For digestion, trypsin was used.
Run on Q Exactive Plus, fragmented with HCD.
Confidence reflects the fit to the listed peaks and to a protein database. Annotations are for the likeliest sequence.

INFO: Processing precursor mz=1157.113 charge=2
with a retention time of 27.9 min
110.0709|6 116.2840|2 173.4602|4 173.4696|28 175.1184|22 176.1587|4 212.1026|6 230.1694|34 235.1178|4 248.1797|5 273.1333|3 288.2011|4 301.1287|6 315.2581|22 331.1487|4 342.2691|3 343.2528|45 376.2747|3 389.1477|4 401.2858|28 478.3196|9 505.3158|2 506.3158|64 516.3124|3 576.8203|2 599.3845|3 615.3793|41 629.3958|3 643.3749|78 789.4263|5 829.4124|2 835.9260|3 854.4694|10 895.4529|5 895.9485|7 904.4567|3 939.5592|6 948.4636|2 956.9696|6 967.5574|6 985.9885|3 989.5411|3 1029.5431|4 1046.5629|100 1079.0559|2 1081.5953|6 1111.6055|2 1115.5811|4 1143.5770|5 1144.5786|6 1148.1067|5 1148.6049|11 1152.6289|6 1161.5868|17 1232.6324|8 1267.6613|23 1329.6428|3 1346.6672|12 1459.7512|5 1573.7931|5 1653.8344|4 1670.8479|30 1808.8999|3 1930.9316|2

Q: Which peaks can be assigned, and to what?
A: 110.0709: imm. H, 175.1184: y1, 212.1026: internal PN, 230.1694: whole tag, 235.1178: internal HP, 273.1333: internal YH-CO, 288.2011: y2, 301.1287: internal YH, 315.2581: a1, 343.2528: b1, 389.1477: internal C(+57.02)LD, 401.2858: y3, 478.3196: a2, 506.3158: b2, 516.3124: y4, 615.3793: a3, 629.3958: y5, 643.3749: b3, 789.4263: y6, 835.9260: y15++, 854.4694: b5, 895.4529: y16-H2O++, 895.9485: y16-NH3++, 904.4567: y16++, 939.5592: a6, 948.4636: b15-NH3++, 956.9696: b15++, 967.5574: b6, 985.9885: y17++, 989.5411: y8, 1029.5431: y9-NH3, 1046.5629: y9, 1081.5953: b7, 1143.5770: y10-H2O, 1144.5786: y10-H2O iso1, 1148.1067: precursor-H2O++, 1148.6049: precursor-NH3++, 1152.6289: b8, 1161.5868: y10, 1232.6324: y11, 1267.6613: b9, 1329.6428: y12-NH3, 1346.6672: y12, 1459.7512: y13, 1573.7931: y14, 1653.8344: y15-NH3, 1670.8479: y15

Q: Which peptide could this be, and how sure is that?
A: (+229.16)-IYHPNINAN(+0.98)GSIC(+57.02)LDILR [0.99]

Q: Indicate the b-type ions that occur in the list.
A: b1, b2, b3, b5, b6, b7, b8, b9 and b15.

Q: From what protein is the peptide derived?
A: Ubiquitin-conjugating enzyme E2-16 kDa (CTHT_0016670, G0S2B7, Chaetomium thermophilum), residues 73 to 90.

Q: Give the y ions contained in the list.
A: y1, y2, y3, y4, y5, y6, y8, y9, y10, y11, y12, y13, y14, y15, y16 and y17.